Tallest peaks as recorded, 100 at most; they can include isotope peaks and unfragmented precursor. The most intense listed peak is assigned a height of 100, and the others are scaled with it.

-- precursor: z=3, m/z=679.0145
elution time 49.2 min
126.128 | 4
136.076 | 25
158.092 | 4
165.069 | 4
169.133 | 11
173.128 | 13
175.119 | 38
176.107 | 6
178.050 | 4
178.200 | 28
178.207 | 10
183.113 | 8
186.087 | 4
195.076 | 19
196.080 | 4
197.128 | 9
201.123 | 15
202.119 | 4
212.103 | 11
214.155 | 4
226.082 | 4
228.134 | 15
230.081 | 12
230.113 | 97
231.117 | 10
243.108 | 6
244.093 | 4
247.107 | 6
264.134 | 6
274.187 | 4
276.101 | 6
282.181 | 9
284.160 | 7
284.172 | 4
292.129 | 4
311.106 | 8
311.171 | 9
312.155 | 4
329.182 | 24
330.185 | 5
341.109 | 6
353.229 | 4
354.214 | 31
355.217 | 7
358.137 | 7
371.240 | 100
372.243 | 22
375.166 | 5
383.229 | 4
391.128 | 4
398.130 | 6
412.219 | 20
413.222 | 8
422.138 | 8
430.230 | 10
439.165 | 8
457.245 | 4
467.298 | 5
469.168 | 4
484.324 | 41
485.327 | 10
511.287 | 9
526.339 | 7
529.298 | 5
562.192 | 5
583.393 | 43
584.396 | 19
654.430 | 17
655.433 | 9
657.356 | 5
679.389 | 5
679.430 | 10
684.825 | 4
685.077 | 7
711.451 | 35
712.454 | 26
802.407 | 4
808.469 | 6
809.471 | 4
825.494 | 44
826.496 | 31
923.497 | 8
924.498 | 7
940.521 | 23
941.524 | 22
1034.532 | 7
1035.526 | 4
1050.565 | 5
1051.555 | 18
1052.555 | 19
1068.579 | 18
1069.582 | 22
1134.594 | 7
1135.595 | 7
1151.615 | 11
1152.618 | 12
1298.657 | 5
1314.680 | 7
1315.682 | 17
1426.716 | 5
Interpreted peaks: 371.240 y3; 230.113 b2; 825.494 y8; 583.393 y5; 484.324 y4; 175.119 y1; 711.451 y7; 354.214 y3-NH3; 826.496 y8 iso1; 712.454 y7 iso1; 136.076 immonium Y; 329.182 b3; 940.521 y9; 372.243 y3 iso1; 1069.582 y10 iso1; 941.524 y9 iso1; 412.219 b4-H2O; 1052.555 y10-NH3 iso1; 584.396 y5 iso1; 1068.579 y10; 1051.555 y10-NH3; 654.430 y6; 201.123 internal-VT; 228.134 internal-QV; 173.128 internal-VT-CO; 1152.618 y11-CH4SO iso1; 1151.615 y11-CH4SO; 212.103 b2-H2O; 169.133 internal-PV-CO; 430.230 b4; 485.327 y4 iso1; 231.117 b2 iso1; 197.128 internal-PV; 311.171 b3-H2O; 655.433 y6 iso1; 511.287 b5-H2O; 183.113 internal-VT-H2O; 311.106 internal-YM(+15.99); 413.222 b4-H2O iso1; 439.165 internal-QYM(+15.99); 923.497 y9-NH3; 358.137 internal-QDN; 355.217 y3-NH3 iso1; 924.498 y9-NH3 iso1; 1314.680 y12-CH4SO; 808.469 y8-NH3; 276.101 internal-M(+15.99)Q; 264.134 internal-QY-CO; 243.108 internal-NGA; 467.298 y4-NH3; 330.185 b3 iso1; 1050.565 y10-H2O; 657.356 b6; 529.298 b5; 391.128 internal-M(+15.99)QD; 802.407 b7-H2O; 809.471 y8-NH3 iso1; 292.129 internal-QY; 202.119 a2; 312.155 b3-NH3; 353.229 y3-H2O; 274.187 y2; 244.093 internal-QD; 126.128 reporter; 158.092 y1-NH3
Proposed peptides:
* TQVTVQYM(+15.99)QDNGAVIPVR (99%)
Modifications: oxidation on M8
Formula: C87H143N25O29S
Calculated mass: 2034.0204 Da
Protein match: S-adenosylmethionine synthase isoform type-1 (Mat1a, Q91X83)
Residues: 183-200
Organism: Mus musculus
Measured neutral mass: 2034.022 Da

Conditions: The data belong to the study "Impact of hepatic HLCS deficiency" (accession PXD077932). Source organism: Mus musculus. Peptides were generated by digestion with trypsin. Run on Orbitrap Fusion Lumos, fragmented with HCD.